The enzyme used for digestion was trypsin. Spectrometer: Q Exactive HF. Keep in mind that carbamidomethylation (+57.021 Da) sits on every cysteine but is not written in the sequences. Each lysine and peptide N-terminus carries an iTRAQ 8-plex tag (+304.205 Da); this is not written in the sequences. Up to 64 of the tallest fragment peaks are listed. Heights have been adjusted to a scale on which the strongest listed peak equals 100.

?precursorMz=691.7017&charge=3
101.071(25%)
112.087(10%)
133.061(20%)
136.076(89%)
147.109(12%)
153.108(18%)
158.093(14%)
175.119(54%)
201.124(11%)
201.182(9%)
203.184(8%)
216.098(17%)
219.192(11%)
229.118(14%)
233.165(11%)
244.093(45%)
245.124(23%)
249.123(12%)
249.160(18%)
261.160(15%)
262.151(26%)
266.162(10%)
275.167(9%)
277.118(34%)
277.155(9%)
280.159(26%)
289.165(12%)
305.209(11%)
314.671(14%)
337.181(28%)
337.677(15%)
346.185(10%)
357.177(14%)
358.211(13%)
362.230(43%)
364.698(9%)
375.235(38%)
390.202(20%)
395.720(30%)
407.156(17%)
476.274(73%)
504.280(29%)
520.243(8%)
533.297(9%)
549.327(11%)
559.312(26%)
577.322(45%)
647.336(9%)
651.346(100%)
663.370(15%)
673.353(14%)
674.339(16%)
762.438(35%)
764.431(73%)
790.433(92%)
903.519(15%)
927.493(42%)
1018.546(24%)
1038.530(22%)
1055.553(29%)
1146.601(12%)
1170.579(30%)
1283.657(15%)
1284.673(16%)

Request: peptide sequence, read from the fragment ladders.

Neutral precursor mass: 2072.083 Da, from m/z 691.7017 at charge 3+.

Reading from the C-terminal end, the y series starts at water plus a proton (19.018):
y1 175.119: +156.101 = R
y2 262.151: +87.032 = S
y3 375.235: +113.084 = L/I
y4 504.280: +129.045 = E
y5 651.346: +147.066 = F
y6 764.431: +113.085 = L/I
y7 927.493: +163.062 = Y
y8 1055.553: +128.060 = Q
y9 1170.579: +115.026 = D
y10 1283.657: +113.078 = L/I
Subtracting the last y ion from MH+: 789.43 = a gap, left open

With a proton (1.007) as the starting point, the b ladder from the N-terminus reads:
b1 362.230: +361.223 = G with the terminal +304.21
b2 476.274: +114.044 = N
b3 577.322: +101.048 = T
b5 790.433: +213.111 = a mass that would fit G + R, or N + V
b6 903.519: +113.086 = L/I
b7 1018.546: +115.027 = D
b8 1146.601: +128.055 = Q

Combined: GNT[gap 213.111]LDQYLFELSR. These steps give only the mass of each gap. Any L could be I.

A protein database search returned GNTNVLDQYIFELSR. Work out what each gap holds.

The gap of 213.111 is NV, calculated 213.111.
Total: 2072.085 Da calculated, 2072.083 Da from the precursor.

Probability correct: 99%
Fragment matches: y5 651.346, b5 790.433, imm. Y 136.076, y6 764.431, b2 476.274, y1 175.119, int(DQ) 244.093, b3 577.322, b1 362.230, y7 927.493, y3 375.235, a5 762.438, int(FE) 277.118, y9 1170.579, y4 504.280, y8 1055.553, y2 262.151, b3-18 559.312, imm. Q 101.071, b7 1018.546, y2-17 245.124, y8-17 1038.530, int(IFE) 390.202, int(YI-28) 249.160, int(NT) 216.098, int(DQY) 407.156, b4-17 674.339, y10 1283.657, b6 903.519, int(IF) 261.160, y1-17 158.093, int(LD) 229.118, int(LDQ) 357.177, b4-18 673.353, y3-17 358.211, int(FE-28) 249.123, b8 1146.601, int(LS) 201.124, int(IF-28) 233.165, a3 549.327, imm. R-17 112.087, int(YI) 277.155, int(LDQY) 520.243